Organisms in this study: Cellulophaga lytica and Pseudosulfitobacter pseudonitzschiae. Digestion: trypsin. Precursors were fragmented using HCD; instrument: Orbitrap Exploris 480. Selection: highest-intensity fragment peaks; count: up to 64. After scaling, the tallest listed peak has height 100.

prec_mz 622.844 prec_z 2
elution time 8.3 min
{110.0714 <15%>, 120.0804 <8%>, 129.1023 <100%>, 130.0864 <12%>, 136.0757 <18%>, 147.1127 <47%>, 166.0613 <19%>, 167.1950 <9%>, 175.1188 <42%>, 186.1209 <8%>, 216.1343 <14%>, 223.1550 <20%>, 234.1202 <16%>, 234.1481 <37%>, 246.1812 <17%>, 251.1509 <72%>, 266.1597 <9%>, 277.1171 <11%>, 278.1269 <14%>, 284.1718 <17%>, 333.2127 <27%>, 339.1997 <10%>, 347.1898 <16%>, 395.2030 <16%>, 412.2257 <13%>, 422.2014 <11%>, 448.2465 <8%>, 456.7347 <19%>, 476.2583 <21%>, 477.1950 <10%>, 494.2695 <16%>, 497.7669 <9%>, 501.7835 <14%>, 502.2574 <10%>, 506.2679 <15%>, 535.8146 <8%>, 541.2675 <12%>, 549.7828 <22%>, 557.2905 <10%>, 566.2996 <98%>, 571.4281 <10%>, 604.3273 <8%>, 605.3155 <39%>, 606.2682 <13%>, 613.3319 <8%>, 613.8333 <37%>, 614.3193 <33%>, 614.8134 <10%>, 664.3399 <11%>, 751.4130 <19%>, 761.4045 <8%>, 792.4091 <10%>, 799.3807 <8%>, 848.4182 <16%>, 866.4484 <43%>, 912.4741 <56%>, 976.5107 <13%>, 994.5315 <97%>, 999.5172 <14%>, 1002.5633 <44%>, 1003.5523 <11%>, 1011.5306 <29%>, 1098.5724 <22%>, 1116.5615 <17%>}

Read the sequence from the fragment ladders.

The precursor's neutral mass is 1243.673 Da, given m/z 622.844 and charge 2+.

y ions read from the C-terminal end; the starting point is water plus a proton (19.018):
y1 147.1127: +128.0949 = K
y2 234.1481: +87.0354 = S
y3 333.2127: +99.0646 = V
y4 448.2465: +115.0338 = D
y6 751.4130: +303.1665 = a gap that may be F + R (this step gives no order)
y7 866.4484: +115.0354 = D
y8 994.5315: +128.0831 = K
Last y ion to MH+: 250.15 = a gap that may be H + L/I (this step gives no order)

b series read N-terminus first; origin at a proton (1.007):
b2 251.1509: +250.1436 = a gap that may be H + L/I (this step gives no order)
b4 494.2695: +243.1186 = a gap that may be D + K, or G + W, or R + S (this step gives no order)
b 912.4741: +418.2046 = an unassigned stretch
b 1011.5306: +99.0565 = V
b 1098.5724: +87.0418 = S
From the final b ion to the whole peptide (MH+ minus water): 128.10 = K

So far the sequence reads <gap 250.1436>KD<gap 303.1665>DVSK, with masses in place of the unread parts.

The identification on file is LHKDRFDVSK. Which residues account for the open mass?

LH weighs 250.143, for the gap of 250.1436.
RF weighs 303.170, for the gap of 303.1665.
The peptide's calculated mass is 1243.667 Da.

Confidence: 99%
Identified fragments: y1 147.1127, y2 234.1481, y3 333.2127, y4 448.2465, y6 751.4130, y7 866.4484, y8 994.5315, y8²⁺ 497.7669, y9²⁺ 566.2996, b2 251.1509, b4 494.2695, b7 912.4741, b7²⁺ 456.7347, b8 1011.5306, b8²⁺ 506.2679, b9 1098.5724, b9²⁺ 549.7828, y1-H2O 129.1023, y1-NH3 130.0864, y2-H2O 216.1343, y7-H2O 848.4182, y8-H2O 976.5107, y9-H2O²⁺ 557.2905, b4-H2O 476.2583, b9-NH3²⁺ 541.2675, a2 223.1550, p-H2O²⁺ 613.8333, p-NH3²⁺ 614.3193, HK internal 266.1597, immonium H 110.0714, immonium F 120.0804